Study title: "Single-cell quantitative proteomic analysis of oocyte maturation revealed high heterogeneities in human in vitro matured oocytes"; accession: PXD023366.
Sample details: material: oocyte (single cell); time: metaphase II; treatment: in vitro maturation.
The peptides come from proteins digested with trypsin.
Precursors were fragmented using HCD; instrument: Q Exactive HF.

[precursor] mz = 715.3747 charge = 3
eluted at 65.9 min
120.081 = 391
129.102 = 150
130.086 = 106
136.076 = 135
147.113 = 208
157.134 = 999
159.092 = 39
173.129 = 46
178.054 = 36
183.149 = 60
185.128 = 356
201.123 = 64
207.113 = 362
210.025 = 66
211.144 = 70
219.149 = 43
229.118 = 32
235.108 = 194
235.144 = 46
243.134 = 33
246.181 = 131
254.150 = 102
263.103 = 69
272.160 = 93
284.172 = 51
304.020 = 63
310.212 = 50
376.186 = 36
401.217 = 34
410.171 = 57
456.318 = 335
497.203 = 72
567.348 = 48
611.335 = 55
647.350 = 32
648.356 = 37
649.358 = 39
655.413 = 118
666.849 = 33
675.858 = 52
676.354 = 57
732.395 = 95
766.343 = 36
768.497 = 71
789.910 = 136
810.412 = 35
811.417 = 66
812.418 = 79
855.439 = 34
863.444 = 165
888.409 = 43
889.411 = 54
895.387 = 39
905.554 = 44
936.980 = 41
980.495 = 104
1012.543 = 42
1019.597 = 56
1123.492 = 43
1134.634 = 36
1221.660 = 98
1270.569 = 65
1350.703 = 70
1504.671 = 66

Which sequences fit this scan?
AISFFDLESDNHLAQPLVK (99%)

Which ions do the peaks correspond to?
| m/z | ion |
|---|---|
| 120.081 | immonium F |
| 129.102 | y(1)-H2O |
| 130.086 | y(1)-NH3 |
| 147.113 | y(1) |
| 157.134 | a(2) |
| 173.129 | internal IS-CO |
| 183.149 | internal PL-CO |
| 185.128 | b(2) |
| 201.123 | internal IS |
| 207.113 | internal SF-CO |
| 211.144 | internal PL |
| 229.118 | internal DL |
| 235.108 | internal SF |
| 243.134 | internal LE |
| 246.181 | y(2) |
| 254.150 | b(3)-H2O |
| 263.103 | internal FD |
| 272.160 | b(3) |
| 310.212 | internal PLV |
| 376.186 | internal FDL |
| 401.217 | b(4)-H2O |
| 410.171 | internal FFD |
| 456.318 | y(4) |
| 497.203 | internal SFFD |
| 567.348 | y(5)-NH3 |
| 611.335 | y(11)^2 |
| 655.413 | y(6) |
| 666.849 | y(12)-H2O^2 |
| 675.858 | y(12)^2 |
| 676.354 | y(12)^2 M+1 |
| 732.395 | y(13)^2 |
| 768.497 | y(7) |
| 789.910 | y(14)^2 |
| 863.444 | y(15)^2 |
| 905.554 | y(8) |
| 936.980 | y(16)^2 |
| 980.495 | y(17)^2 |
| 1019.597 | y(9) |
| 1134.634 | y(10) |
| 1221.660 | y(11) |
| 1350.703 | y(12) |

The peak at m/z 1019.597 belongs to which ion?
That peak, m/z 1019.597, is y(9): the last 9 residues (NHLAQPLVK), charge 1+.

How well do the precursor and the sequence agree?
Theory gives m/z 715.3723; the error is then +3.4 ppm.

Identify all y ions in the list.
y1, y2, y4, y6, y7, y8, y9, y10, y11, y12, y13, y14, y15, y16 and y17.